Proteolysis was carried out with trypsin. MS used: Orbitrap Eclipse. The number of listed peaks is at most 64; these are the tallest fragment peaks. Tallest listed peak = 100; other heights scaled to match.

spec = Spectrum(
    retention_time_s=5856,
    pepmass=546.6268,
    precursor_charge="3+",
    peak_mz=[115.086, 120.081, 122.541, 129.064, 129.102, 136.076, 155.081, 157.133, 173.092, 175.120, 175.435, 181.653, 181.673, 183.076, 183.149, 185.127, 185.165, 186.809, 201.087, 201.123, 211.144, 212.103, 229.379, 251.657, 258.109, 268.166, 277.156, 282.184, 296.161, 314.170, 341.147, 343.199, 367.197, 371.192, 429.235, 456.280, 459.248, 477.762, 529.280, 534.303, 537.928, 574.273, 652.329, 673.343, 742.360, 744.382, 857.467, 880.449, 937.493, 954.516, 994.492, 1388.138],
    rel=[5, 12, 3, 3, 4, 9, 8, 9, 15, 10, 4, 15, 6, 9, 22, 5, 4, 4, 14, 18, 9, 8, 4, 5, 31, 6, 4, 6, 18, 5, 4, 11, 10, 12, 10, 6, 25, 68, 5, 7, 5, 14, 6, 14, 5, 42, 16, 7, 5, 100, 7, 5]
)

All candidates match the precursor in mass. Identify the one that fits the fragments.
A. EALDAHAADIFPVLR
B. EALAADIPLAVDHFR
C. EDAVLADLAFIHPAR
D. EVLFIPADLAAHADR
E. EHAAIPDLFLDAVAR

Answer: B
b and y ions matched to peaks: 3 for A, 12 for B, 1 for C, 1 for D and 2 for E.

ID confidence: confident
What each peak is: y8 (954.52), y8++ (477.76), y6 (744.38), int AAD (258.11), y3 (459.25), int IP-CO (183.15), b3-H2O (296.16), y7 (857.47), a2 (173.09), y4 (574.27), y5 (673.34), b2 (201.09), int LAAD (371.19), imm F (120.08), b4-H2O (367.20), y7++ (429.24), y1 (175.12), int IP (211.14), b2-H2O (183.08), int AL-CO (157.13), y9++ (534.30), int PLA (282.18), int AL (185.13), y8-NH3 (937.49), b3 (314.17)